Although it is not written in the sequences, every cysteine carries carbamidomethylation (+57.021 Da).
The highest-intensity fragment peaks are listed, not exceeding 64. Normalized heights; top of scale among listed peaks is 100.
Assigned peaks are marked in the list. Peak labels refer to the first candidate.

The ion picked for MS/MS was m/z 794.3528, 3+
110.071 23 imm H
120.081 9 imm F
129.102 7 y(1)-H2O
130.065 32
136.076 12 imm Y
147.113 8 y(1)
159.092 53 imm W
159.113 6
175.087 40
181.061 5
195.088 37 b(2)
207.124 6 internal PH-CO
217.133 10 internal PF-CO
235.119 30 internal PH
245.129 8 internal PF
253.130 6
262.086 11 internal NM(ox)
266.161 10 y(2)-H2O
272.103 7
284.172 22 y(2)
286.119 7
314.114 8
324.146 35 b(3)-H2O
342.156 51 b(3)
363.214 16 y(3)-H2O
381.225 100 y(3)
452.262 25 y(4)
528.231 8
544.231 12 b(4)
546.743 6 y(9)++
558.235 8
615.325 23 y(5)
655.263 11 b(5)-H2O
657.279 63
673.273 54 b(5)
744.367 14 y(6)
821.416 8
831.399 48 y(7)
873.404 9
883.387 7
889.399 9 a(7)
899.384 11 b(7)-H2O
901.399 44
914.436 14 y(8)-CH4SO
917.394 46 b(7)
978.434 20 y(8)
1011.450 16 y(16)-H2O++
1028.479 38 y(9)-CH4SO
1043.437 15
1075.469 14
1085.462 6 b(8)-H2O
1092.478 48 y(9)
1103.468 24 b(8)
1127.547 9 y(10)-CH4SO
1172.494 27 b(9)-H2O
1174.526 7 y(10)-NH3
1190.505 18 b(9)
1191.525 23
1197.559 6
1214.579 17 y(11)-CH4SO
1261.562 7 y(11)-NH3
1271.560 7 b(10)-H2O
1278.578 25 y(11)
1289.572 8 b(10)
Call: HGFW(ox)EPFWSVNM(ox)SEYAPHK (more likely than not, 75%)

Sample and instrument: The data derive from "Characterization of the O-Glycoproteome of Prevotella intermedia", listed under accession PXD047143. Taxonomy: Prevotella intermedia ATCC 25611 = DSM 20706. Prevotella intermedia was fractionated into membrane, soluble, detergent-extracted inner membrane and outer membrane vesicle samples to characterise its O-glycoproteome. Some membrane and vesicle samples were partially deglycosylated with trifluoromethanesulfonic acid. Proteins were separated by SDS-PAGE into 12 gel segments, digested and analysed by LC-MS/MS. Conditions of this sample: strain: ATCC 25611. Digestion: trypsin. For these measurements the instrument was Orbitrap Fusion Lumos.